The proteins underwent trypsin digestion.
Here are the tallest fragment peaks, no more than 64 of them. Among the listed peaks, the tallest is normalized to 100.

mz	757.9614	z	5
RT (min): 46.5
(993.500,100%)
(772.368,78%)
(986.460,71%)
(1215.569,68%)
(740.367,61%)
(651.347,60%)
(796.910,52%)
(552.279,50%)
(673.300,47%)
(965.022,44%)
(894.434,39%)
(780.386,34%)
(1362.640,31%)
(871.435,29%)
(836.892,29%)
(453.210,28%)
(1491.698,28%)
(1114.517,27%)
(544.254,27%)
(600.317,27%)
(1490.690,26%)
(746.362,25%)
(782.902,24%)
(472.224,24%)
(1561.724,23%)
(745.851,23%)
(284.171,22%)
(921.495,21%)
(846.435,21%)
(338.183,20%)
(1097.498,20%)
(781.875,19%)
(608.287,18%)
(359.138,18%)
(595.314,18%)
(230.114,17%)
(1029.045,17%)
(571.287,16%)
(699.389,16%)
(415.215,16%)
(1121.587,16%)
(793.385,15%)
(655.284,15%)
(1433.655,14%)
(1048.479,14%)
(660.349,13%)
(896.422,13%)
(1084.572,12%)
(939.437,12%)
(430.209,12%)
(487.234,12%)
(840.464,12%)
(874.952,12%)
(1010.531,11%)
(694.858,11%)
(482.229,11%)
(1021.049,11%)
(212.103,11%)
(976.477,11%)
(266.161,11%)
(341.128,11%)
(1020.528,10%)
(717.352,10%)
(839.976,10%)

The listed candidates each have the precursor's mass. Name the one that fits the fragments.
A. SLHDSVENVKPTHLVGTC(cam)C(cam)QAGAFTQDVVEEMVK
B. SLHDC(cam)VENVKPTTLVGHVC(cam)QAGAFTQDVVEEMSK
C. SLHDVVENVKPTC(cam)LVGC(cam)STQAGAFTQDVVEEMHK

C. The counts of b and y ions that match are 2 for A, 2 for B and 31 for C.

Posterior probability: 99%
Explained peaks:
m/z 284.17: y2
m/z 415.22: y3
m/z 544.25: y4
m/z 673.30: y5
m/z 772.37: y6
m/z 871.44: y7
m/z 986.46: y8
m/z 1114.52: y9
m/z 1215.57: y10
m/z 608.29: y10^2
m/z 1362.64: y11
m/z 1433.66: y12
m/z 717.35: y12^2
m/z 1490.69: y13
m/z 745.85: y13^2
m/z 1561.72: y14
m/z 939.44: y17^2
m/z 1097.50: y20^2
m/z 338.18: b3
m/z 453.21: b4
m/z 552.28: b5
m/z 651.35: b6
m/z 780.39: b7
m/z 894.43: b8
m/z 993.50: b9
m/z 1121.59: b10
m/z 660.35: b12^2
m/z 740.37: b13^2
m/z 796.91: b14^2
m/z 846.44: b15^2
m/z 874.95: b16^2
m/z 266.16: y2-H2O
m/z 655.28: y5-H2O
m/z 836.89: y15-NH3^2
m/z 976.48: b9-NH3
m/z 212.10: internal TQ-H2O
m/z 230.11: internal TQ
m/z 341.13: internal PTC(cam)-H2O
m/z 359.14: internal PTC(cam)
m/z 430.21: internal C(cam)LVG
m/z 472.22: internal PTC(cam)L
m/z 487.23: internal KPTC(cam)
m/z 571.29: internal PTC(cam)LV
m/z 1491.70: y13+i